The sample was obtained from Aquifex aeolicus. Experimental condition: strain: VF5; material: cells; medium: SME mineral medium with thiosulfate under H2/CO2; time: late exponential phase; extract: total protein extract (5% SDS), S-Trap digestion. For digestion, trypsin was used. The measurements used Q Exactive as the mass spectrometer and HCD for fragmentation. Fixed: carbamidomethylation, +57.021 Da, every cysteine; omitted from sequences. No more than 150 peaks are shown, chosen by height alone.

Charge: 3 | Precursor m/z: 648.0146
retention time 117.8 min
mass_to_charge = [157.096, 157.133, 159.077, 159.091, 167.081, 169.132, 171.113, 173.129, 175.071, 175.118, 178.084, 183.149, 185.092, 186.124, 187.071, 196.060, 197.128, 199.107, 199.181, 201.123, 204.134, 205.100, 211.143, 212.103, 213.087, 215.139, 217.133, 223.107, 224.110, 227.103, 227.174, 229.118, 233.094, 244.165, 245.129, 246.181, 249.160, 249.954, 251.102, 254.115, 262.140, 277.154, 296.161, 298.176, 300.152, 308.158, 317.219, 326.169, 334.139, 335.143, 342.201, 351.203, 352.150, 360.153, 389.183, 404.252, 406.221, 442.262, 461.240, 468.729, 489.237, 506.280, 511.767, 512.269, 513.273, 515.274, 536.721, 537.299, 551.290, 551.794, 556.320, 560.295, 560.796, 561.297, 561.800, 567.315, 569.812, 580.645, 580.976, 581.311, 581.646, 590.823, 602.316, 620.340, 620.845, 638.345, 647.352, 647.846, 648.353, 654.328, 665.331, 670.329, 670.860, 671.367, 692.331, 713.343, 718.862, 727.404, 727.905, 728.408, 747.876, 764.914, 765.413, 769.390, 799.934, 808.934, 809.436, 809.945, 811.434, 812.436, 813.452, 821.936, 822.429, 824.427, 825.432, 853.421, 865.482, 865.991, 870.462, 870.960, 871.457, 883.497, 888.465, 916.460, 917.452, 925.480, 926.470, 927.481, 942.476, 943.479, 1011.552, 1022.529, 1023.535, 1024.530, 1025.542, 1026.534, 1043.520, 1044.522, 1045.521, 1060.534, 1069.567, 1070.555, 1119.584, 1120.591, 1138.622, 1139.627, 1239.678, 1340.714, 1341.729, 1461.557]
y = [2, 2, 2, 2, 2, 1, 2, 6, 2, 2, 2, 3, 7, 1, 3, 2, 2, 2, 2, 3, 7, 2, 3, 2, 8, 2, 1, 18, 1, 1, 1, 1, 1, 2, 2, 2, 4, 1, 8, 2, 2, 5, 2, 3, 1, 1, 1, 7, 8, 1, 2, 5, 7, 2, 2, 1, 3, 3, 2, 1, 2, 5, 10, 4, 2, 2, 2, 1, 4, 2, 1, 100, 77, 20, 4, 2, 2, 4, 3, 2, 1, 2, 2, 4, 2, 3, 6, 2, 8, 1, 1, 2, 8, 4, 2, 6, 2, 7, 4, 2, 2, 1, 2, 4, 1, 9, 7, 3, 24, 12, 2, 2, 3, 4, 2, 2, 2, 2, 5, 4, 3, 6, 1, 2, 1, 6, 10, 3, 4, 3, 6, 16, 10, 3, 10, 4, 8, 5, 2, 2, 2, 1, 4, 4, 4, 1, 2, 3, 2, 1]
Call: DPIYLTTIVGRPPQEDK
ID confidence: 99%
Theoretical neutral mass: 1941.0207 Da
Mass error: +0.6 ppm
Backbone bonds with an ion: 10 of 16
From protein: Uncharacterized protein aq_1612 (aq_1612, O67542)
Protein positions: 310-326
Precursor neutral mass: 1941.022 Da
Peak assignments:
185.092 a2+
213.087 b2+
262.140 y2+
298.176 a3+
308.158 b3-H2O+
326.169 b3+
461.240 a4+
489.237 b4+
569.812 y10++
602.316 b5+
620.340 y11++
620.845 y11++ isotope
670.860 y12++
671.367 y12++ isotope
713.343 y6+
727.404 y13++
727.905 y13++ isotope
728.408 y13++ 2nd isotope
799.934 y14-H2O++
808.934 y14++
809.436 y14++ isotope
809.945 y14++ 2nd isotope
865.482 y15++
865.991 y15++ isotope
926.470 y8+
927.481 y8+ isotope
1025.542 y9+
1120.591 y10-H2O+
1138.622 y10+
1139.627 y10+ isotope
1239.678 y11+
1340.714 y12+
1341.729 y12+ isotope
Probable second peptide in the scan: SYTMPFYSGIK [z=2] - b2+ 251.102, y3+ 317.219, b3+ 352.150, y4+ 404.252, y5+ 567.315, y7+ 811.434, y8+ 942.476, y9+ 1043.520